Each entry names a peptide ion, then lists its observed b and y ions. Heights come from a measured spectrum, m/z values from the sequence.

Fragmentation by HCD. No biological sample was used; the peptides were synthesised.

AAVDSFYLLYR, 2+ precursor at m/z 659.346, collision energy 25
143.081	35	b2
175.119	9	y1
242.150	22	b3
338.182	29	y2
357.177	16	b4
364.211	1	y5(2+)
437.745	1	y6(2+)
444.209	7	b5
451.266	27	y3
481.261	1	y7(2+)
538.774	1	y8(2+)
564.350	30	y4
588.308	9	y9(2+)
591.277	5	b6
623.827	1	y10(2+)
727.414	62	y5
754.341	4	b7
867.425	4	b8
874.482	37	y6
961.514	55	y7
980.509	2	b9
1076.541	100	y8
1143.572	1	b10
1175.609	25	y9
1246.647	2	y10

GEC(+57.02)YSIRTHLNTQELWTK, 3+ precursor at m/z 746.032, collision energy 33
147.113	90	y1
187.071	50	b2
248.160	100	y2
347.102	57	b3
434.240	67	y3
547.324	29	y4
552.748	37	b9(2+)
609.290	23	b10(2+)
666.312	32	b11(2+)
676.366	15	y5
716.836	20	b12(2+)
763.907	12	y12(2+)
780.865	33	b13(2+)
804.425	9	y6
820.449	15	y13(2+)
845.386	85	b14(2+)
863.965	43	y14(2+)
866.383	19	b7
901.928	29	b15(2+)
905.473	22	y7
945.497	54	y15(2+)
967.430	19	b8
1019.516	34	y8
1025.512	38	y16(2+)
1104.489	45	b9
1132.600	18	y9
1217.573	10	b10
1331.616	8	b11

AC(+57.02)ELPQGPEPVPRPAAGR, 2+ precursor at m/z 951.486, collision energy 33
175.119	23	y1
232.075	35	b2
361.118	76	b3
460.775	25	y9(2+)
471.267	35	y5
474.202	19	b4
573.823	17	y11(2+)
602.333	28	y12(2+)
714.889	81	y14(2+)
724.421	15	y7
771.431	100	y15(2+)
835.952	22	y16(2+)
920.542	47	y9
982.430	14	b9
1146.638	6	y11
1428.771	10	y14

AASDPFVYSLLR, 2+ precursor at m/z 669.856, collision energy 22
143.081	29	b2
175.119	5	y1
230.114	9	b3
288.203	5	y2
345.140	49	b4
401.287	3	y3
442.193	4	b5
449.263	1	y7(2+)
488.319	17	y4
497.790	92	y8(2+)
555.303	16	y9(2+)
589.262	6	b6
598.819	18	y10(2+)
634.338	5	y11(2+)
651.382	46	y5
688.330	20	b7
750.451	15	y6
851.393	8	b8
897.519	12	y7
938.425	1	b9
994.572	100	y8
1051.510	2	b10
1109.599	13	y9
1164.594	2	b11
1196.631	27	y10
1267.668	1	y11